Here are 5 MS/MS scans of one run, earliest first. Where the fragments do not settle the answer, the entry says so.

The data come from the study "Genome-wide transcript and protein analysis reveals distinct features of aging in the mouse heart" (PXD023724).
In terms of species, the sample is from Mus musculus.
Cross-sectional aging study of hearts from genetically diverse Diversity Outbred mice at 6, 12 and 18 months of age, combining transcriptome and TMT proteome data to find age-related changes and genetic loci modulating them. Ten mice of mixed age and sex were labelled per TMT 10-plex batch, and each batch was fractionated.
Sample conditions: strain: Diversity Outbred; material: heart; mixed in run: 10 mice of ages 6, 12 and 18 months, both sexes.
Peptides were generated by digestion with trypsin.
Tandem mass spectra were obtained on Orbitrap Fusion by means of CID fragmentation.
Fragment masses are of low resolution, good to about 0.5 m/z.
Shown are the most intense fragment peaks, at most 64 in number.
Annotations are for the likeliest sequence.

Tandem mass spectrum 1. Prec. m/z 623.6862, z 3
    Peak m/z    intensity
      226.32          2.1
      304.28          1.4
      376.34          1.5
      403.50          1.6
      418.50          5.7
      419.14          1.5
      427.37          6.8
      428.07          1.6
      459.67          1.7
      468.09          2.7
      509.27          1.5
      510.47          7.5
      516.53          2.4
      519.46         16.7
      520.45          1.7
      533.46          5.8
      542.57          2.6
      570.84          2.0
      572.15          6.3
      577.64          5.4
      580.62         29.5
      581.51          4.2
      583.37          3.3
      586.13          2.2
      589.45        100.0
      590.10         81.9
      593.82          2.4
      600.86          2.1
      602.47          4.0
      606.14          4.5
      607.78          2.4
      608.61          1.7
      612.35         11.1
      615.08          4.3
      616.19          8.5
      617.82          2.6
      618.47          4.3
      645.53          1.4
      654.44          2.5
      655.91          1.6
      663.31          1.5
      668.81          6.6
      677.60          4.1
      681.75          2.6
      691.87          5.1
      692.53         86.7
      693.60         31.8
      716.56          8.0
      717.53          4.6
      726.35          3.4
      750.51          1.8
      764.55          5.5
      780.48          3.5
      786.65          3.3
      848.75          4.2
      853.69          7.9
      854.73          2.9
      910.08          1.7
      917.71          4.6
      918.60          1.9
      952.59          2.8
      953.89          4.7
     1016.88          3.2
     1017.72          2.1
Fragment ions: 516.53 [y4], 716.56 [y6 +TV], 853.69 [y7 +H], 427.37 [y7++], 952.59 [y8 +V], 589.45 [y10++ +PQ], 692.53 [b4], 917.71 [b6 +PQ], 1016.88 [b7 +V], 677.60 [b10++ +HTV], 580.62 [y10-H2O++], 693.60 [b4 M+1], 717.53 [y6 M+1], 854.73 [y7 M+1], 918.60 [b6 M+1], 1017.72 [b7 M+1]
Peptide matches:
* [TMT6plex]-FLSDPQVHTVLVER - fairly confident
PTMs: a TMT 6/10/11-plex tag on the N-terminus; Precursor mass error: +0.5 ppm; Backbone bonds with an ion: 5 of 13

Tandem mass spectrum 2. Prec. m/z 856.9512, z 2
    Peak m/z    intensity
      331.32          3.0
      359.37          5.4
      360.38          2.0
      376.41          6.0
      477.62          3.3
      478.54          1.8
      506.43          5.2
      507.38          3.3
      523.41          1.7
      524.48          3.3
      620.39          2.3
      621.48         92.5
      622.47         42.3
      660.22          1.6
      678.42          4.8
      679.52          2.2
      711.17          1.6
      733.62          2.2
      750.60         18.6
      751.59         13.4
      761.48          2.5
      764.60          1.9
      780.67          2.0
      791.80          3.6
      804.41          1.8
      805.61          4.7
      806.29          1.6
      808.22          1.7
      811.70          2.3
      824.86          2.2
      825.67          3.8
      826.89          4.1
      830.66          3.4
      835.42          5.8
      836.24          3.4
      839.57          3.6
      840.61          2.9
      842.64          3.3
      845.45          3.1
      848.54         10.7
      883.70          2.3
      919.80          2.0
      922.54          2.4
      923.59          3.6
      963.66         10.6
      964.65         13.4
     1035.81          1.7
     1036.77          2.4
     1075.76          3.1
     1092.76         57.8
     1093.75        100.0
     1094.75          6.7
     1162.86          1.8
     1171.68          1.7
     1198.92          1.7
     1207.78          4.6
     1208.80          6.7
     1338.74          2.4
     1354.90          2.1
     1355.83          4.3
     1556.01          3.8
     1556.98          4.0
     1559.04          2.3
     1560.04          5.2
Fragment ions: none
Peptide matches: unassigned

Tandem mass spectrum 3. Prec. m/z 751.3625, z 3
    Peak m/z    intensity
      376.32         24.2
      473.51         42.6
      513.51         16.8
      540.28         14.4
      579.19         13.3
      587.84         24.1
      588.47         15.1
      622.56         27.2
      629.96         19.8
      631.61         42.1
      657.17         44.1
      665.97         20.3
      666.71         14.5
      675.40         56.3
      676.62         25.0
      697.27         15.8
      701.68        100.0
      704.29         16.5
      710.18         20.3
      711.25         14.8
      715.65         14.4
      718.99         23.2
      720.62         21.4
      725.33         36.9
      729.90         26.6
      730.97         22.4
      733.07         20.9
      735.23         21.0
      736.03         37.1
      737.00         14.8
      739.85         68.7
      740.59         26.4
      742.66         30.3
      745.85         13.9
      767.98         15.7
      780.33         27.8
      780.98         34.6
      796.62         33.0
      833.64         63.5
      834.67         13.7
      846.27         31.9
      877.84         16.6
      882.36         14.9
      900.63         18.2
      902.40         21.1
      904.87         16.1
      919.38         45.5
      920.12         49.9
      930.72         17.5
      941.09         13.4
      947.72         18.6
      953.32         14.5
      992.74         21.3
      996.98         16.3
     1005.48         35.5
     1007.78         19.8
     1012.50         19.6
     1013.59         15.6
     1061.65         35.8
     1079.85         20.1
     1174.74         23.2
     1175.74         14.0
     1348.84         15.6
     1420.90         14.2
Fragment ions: none
Peptide matches: no peptide assigned

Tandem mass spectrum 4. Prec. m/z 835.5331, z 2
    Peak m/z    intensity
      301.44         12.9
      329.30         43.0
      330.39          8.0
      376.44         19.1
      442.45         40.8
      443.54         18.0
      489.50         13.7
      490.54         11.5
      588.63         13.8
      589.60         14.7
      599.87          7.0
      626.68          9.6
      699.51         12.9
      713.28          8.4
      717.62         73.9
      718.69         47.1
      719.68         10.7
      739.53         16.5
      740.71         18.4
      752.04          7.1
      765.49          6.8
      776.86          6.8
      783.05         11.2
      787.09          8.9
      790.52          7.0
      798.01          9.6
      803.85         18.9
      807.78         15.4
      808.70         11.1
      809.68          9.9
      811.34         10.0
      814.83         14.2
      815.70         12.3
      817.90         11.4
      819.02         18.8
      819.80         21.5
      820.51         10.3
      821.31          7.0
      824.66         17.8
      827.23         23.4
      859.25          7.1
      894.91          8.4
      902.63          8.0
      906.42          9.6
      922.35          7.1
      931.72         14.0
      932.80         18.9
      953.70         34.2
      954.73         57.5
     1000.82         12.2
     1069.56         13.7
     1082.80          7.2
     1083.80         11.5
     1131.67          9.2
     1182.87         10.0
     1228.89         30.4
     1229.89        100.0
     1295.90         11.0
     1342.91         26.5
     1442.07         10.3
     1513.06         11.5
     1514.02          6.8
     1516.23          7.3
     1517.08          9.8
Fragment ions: none
Peptide matches: no peptide assigned

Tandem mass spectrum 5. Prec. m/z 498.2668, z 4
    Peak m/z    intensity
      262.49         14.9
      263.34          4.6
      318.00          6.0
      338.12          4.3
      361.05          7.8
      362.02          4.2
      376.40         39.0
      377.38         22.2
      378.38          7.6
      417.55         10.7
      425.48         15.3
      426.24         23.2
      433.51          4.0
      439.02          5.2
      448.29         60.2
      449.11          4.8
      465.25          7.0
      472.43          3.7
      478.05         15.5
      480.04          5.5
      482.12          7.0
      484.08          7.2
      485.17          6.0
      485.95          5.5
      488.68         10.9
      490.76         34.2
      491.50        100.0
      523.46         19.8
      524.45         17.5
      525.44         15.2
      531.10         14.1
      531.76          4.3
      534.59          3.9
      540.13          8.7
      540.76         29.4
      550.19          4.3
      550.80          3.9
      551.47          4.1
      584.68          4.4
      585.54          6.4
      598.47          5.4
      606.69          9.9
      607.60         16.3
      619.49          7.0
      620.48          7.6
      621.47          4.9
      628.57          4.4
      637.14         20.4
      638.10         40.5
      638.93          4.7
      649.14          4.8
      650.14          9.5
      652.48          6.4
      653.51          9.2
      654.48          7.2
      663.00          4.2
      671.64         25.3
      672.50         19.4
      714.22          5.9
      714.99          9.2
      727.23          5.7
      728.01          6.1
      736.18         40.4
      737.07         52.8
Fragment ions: none
Peptide matches: no reliable match